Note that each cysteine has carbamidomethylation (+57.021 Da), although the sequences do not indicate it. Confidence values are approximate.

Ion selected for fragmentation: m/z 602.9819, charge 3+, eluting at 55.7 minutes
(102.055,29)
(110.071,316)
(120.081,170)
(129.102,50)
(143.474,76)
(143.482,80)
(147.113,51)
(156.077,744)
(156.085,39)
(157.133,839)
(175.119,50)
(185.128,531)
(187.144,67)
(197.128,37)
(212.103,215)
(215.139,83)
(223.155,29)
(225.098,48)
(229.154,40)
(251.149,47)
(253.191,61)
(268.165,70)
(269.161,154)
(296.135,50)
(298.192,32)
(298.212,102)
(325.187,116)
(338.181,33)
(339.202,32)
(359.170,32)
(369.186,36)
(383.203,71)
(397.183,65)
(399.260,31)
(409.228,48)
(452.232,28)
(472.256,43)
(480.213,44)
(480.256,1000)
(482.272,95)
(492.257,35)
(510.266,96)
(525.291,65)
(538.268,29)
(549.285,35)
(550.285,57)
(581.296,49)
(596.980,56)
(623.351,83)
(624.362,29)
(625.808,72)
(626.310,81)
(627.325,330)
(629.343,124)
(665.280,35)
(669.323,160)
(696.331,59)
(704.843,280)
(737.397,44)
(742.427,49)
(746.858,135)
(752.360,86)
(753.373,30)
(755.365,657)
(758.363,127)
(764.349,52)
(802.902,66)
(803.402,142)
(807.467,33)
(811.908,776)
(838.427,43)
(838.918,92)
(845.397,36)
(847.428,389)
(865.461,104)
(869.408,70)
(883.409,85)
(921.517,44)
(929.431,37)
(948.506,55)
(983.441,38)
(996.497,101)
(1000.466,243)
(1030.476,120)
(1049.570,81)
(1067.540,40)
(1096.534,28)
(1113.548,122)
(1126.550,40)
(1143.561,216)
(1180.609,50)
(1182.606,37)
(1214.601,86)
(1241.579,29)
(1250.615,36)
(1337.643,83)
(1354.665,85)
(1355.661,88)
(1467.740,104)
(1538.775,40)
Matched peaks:
| m/z | ion |
|---|---|
| 480.26 | y(4) |
| 157.13 | a(2) |
| 811.91 | y(14)++ |
| 156.08 | y(1) |
| 755.37 | y(13)++ |
| 185.13 | b(2) |
| 847.43 | y(15)++ |
| 627.33 | y(5) |
| 110.07 | Imm-H |
| 704.84 | y(12)++ |
| 1000.47 | y(8) |
| 212.10 | internal PN |
| 120.08 | Imm-F |
| 669.32 | y(11)++ |
| 269.16 | y(2) |
| 803.40 | y(14)-NH3++ |
| 746.86 | y(13)-NH3++ |
| 758.36 | y(6) |
| 1113.55 | y(9) |
| 325.19 | internal PNI |
| 298.21 | b(3) |
| 838.92 | y(15)-NH3++ |
| 215.14 | internal LT |
| 1337.64 | y(11) |
| 1049.57 | b(10) |
| 626.31 | y(10)++ isotope |
| 625.81 | y(10)++ |
| 383.20 | y(3) |
| 187.14 | internal LT-CO |
| 802.90 | y(14)-H2O++ |
| 397.18 | internal TASH |
| 525.29 | b(10)++ |
| 696.33 | y(12)-NH3++ |
| 596.98 | precursor-H2O+++ |
| 1180.61 | b(11) |
| 296.14 | internal ASH |
| 225.10 | internal SH |
| 251.15 | y(2)-H2O |
| 921.52 | b(9) |
| 838.43 | y(15)-H2O++ |
| 472.26 | internal FPNI |
| 1538.78 | b(14) |
| 983.44 | y(8)-NH3 |
| 197.13 | internal LT-H2O |
| 1250.62 | y(10) |
| 338.18 | internal SHI |
| 807.47 | b(8) |
| 359.17 | internal FPN |
| 399.26 | b(4) |
| 1096.53 | y(9)-NH3 |
Peptide call: LALTASHINQMFPNIH (0.99)
Theoretical neutral mass: 1805.9247 Da; Precursor mass error: -0.4 ppm; Bonds covered: 15 of 15; Protein: Condensin complex subunit dpy-26 (dpy-26, G5EGE9); Taxon: Caenorhabditis elegans; Measured neutral mass: 1805.924 Da; Specificity: one end was not made by the enzyme

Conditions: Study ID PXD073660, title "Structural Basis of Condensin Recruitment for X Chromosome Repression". The sample was prepared from Caenorhabditis elegans. Sample details: treatment: BS3 cross-linking; dose: 0.5 mM BS3; extract: in-gel trypsin digest of cross-linked bands. Protein digestion was performed with trypsin. Recorded on Orbitrap Ascend.